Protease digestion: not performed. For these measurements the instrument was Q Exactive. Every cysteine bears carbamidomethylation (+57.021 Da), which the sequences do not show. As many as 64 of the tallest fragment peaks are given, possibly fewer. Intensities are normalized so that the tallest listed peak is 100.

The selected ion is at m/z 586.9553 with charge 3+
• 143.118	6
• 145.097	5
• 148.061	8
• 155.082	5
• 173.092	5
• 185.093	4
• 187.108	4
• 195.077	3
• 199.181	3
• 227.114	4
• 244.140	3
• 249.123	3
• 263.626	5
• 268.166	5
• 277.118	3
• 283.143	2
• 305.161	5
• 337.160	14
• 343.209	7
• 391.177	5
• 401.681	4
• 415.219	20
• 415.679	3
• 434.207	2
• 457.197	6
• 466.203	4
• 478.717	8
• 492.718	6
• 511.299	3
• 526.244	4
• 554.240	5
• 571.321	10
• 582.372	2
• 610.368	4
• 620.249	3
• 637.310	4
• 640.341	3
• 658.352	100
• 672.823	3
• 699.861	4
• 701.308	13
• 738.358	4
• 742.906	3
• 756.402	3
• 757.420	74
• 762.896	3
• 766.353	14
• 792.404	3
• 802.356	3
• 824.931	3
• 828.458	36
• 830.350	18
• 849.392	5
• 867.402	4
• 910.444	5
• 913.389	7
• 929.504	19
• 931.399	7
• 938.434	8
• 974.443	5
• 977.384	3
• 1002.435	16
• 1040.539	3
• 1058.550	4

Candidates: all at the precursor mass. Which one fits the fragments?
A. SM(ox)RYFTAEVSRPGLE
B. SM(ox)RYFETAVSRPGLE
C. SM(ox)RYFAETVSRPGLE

B; SM(ox)RYFETAVSRPGLE.

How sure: 0.99
Fragment ions:
658.352: y6
757.420: y7
828.458: y8
415.219: y4
929.504: y9
830.350: b6
1002.435: b8
766.353: b6-CH4SO
701.308: b5
571.321: y5
148.061: y1
938.434: b8-CH4SO
931.399: b7
913.389: b7-H2O
343.209: VSR internal
457.197: b7-H2O(2+)
492.718: b8-H2O(2+)
391.177: b3
554.240: b4
268.166: PGL internal
145.097: TA-CO internal
173.092: TA internal
155.082: PG internal
974.443: a8
867.402: b7-CH4SO
1058.550: y10
187.108: VS internal
466.203: b7(2+)
526.244: a4
637.310: b5-CH4SO
672.823: b11(2+)
1040.539: y10-H2O
802.356: a6
244.140: SR internal
762.896: y13(2+)
277.118: FE internal
640.341: y6-H2O
415.679: b6(2+)
249.123: FE-CO internal